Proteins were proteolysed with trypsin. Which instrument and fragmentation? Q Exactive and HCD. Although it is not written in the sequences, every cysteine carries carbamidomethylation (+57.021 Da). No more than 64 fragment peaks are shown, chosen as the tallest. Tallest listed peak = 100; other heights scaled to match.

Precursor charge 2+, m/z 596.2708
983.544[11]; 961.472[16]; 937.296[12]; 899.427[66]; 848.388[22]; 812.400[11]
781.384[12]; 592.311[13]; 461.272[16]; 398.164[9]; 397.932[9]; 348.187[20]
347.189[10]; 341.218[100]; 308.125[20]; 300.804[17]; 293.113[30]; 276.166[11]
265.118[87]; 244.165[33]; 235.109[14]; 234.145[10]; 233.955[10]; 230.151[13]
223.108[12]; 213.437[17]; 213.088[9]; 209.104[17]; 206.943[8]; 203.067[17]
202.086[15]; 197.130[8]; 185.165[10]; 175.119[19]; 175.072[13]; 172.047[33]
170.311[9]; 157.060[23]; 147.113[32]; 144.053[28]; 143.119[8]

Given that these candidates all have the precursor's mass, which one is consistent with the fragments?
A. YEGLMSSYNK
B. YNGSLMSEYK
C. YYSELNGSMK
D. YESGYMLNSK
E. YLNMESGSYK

YESGYMLNSK, option D. b and y ion matches: 3 for A, 1 for B, 1 for C, 8 for D and 1 for E.

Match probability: 99%
Ions assigned:
| m/z | ion |
|---|---|
| 147.11 | y1 |
| 234.15 | y2 |
| 348.19 | y3 |
| 461.27 | y4 |
| 592.31 | y5 |
| 812.40 | y7 |
| 899.43 | y8 |
| 293.11 | b2 |
| 265.12 | a2 |
| 308.13 | internal-SGY |